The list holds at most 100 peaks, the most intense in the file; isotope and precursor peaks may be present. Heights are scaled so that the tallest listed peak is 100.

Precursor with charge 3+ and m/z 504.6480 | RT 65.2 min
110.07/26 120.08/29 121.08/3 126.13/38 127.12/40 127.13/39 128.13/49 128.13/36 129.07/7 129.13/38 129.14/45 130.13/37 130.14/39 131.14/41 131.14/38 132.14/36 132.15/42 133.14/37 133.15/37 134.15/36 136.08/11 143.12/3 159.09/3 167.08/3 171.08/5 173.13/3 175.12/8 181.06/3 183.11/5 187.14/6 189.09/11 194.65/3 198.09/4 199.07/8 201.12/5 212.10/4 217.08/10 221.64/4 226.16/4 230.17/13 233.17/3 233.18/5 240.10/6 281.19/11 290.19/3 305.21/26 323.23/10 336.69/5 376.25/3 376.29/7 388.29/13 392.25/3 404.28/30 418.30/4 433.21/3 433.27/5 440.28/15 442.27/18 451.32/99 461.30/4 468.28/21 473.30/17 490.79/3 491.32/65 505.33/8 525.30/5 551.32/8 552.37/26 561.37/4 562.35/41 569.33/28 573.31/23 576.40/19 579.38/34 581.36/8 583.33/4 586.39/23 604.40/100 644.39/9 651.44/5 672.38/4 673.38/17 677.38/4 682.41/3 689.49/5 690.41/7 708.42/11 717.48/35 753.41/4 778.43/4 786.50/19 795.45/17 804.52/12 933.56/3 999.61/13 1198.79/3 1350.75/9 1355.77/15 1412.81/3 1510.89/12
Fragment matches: 451.32 y_1 +K(+304.21), 226.16 y_1(2+), 579.38 y_2 +Q, 290.19 y_2(2+), 708.42 y_3 +E, 795.45 y_4 +S, 404.28 b_1 +(+304.21)-V, 491.32 b_2 +S, 604.40 b_3 +L, 717.48 b_4 +L, 804.52 b_5 +S, 933.56 b_6 +E, 561.37 y_2-H2O, 562.35 y_2-NH3, 690.41 y_3-H2O, 778.43 y_4-NH3, 473.30 b_2-H2O, 586.39 b_3-H2O, 786.50 b_5-H2O, 376.29 a_1, 576.40 a_3, 689.49 a_4, 173.13 internal SL-CO, 183.11 internal SL-H2O, 189.09 internal SE-CO, 199.07 internal SE-H2O, 201.12 internal SL, 217.08 internal SE, 305.21 cleaved tag, 126.13 reporter, 127.12 reporter, 127.13 reporter, 128.13 reporter, 128.13 reporter, 129.13 reporter, 129.14 reporter, 130.13 reporter, 130.14 reporter, 131.14 reporter, 131.14 reporter, 132.14 reporter, 132.15 reporter, 133.14 reporter, 133.15 reporter, 134.15 reporter
Sequence: (+304.21)-VSLLSEQK(+304.21)
Estimated confidence: 0.99
Next best: none close
Mass error: +0.4 ppm; Cleavages seen: 7 of 7; From protein: 5-cytosine rRNA methyltransferase NSUN4 (Nsun4, D4A099); Order not fixed by the main ion series: none

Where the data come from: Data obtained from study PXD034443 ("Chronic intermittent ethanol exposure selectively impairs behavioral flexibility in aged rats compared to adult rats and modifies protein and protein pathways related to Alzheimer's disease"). Sample: Rattus norvegicus. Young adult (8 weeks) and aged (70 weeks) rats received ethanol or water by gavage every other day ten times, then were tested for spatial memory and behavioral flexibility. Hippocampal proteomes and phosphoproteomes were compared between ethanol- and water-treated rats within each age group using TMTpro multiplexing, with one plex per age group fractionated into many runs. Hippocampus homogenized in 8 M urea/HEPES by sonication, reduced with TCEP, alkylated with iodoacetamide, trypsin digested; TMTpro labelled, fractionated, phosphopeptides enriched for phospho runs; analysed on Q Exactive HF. Experimental condition: material: hippocampus; time: young adult (8 weeks old at start); tmt mix: ethanol gavage and water gavage rats; fraction: 11. The peptides result from digestion with trypsin. Spectra were acquired on Q Exactive HF.